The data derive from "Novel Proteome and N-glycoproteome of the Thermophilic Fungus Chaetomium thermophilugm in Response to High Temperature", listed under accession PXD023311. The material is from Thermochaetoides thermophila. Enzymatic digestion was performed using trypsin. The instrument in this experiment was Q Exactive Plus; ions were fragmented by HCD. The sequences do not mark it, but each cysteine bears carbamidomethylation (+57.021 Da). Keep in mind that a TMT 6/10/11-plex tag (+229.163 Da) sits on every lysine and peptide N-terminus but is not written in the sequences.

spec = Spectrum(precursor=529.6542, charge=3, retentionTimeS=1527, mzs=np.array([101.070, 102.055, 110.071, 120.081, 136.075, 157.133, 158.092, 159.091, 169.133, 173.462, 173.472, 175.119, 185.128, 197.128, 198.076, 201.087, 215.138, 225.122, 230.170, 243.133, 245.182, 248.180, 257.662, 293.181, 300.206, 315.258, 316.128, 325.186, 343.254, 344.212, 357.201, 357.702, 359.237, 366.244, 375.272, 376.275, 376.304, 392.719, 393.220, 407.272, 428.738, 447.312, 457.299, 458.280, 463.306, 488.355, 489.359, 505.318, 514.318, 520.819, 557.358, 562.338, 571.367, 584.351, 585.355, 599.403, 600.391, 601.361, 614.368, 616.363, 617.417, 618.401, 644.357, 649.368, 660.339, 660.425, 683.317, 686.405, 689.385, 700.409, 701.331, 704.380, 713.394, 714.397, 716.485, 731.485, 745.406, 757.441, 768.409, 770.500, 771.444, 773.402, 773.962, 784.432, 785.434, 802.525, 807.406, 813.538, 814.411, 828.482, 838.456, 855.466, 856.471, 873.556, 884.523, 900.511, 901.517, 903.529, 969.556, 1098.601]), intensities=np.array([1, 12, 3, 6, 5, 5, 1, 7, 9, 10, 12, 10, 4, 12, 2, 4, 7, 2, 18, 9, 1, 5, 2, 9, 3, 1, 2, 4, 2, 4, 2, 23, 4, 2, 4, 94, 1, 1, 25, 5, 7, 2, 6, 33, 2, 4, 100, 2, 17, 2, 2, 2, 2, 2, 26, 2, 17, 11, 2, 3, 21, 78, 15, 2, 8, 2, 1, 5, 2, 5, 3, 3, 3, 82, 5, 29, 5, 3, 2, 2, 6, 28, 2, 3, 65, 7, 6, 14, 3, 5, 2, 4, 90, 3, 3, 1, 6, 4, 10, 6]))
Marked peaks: {"y1 +K": 376.275, "y2 +L": 489.359, "y2^2": 245.182, "y3 +E": 618.401, "y4 +L": 731.485, "y4^2": 366.244, "y5 +A": 802.525, "y6 +A": 873.556, "b1 +N": 344.212, "b2 +L": 457.299, "b3 +G": 514.318, "b4 +A": 585.355, "b5 +E": 714.397, "b6 +A": 785.434, "b7 +A": 856.471, "b8 +L": 969.556, "b9 +E": 1098.601, "y3-H2O": 600.391, "b6-NH3": 768.409, "b7-H2O": 838.456, "a4": 557.358, "a5": 686.405, "a6": 757.441, "a7": 828.482, "int. AL-CO": 157.133, "int. AL": 185.128, "int. AE": 201.087, "int. LE-CO": 215.138, "int. LE-H2O": 225.122, "int. LE": 243.133, "Imm-E": 102.055, "tag ion": 230.170}
Call: NLGAEAALELK, 0.99
Mods: only the fixed ones
Calculated monoisotopic mass: 1585.9445 Da
Error: -2.3 ppm
Explained intensity: 64%
Bonds covered: 10 of 10
Precursor neutral mass: 1585.941 Da